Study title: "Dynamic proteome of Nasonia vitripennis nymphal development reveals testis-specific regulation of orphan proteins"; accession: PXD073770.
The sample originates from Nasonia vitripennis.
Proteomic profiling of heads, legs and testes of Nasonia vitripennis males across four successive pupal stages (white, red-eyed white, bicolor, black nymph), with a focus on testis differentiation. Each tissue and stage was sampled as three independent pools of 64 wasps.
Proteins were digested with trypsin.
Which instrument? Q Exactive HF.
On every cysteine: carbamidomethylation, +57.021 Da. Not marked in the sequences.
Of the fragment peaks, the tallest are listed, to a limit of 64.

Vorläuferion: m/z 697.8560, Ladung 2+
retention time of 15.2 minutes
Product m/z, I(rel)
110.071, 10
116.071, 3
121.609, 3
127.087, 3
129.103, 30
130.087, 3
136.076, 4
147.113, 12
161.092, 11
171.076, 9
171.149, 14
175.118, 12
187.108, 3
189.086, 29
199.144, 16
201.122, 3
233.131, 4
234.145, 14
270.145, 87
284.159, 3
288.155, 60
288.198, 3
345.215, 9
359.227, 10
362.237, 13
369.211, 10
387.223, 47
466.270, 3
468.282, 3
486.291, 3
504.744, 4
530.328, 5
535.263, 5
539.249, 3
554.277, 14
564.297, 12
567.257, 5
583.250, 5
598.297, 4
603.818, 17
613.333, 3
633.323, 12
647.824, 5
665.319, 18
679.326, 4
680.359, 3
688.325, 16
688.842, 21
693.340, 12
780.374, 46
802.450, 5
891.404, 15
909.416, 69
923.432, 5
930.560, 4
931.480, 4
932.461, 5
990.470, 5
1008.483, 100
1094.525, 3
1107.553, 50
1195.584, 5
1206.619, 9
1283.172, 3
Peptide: TSVVVESESDKSK
Est. probability: 99%
Molecular formula: C57H99N15O25
Monoisotopic mass: 1393.6937 Da
Precursor mass error: +2.7 ppm
Matched intensity: 82%
Measured neutral mass: 1393.697 Da
Peak assignments: 147.113 y1; 234.145 y2; 362.237 y3; 564.297 y5; 693.340 y6; 780.374 y7; 909.416 y8; 1008.483 y9; 504.744 y9^2; 1107.553 y10; 554.277 y10^2; 1206.619 y11; 603.818 y11^2; 189.086 b2; 288.155 b3; 387.223 b4; 486.291 b5; 129.103 y1-H2O; 130.087 y1-NH3; 345.215 y3-NH3; 891.404 y8-H2O; 990.470 y9-H2O; 171.076 b2-H2O; 270.145 b3-H2O; 369.211 b4-H2O; 468.282 b5-H2O; 161.092 a2; 359.227 a4; 688.842 precursor-H2O^2; 171.149 VV-CO internal; 187.108 SV internal; 199.144 VV internal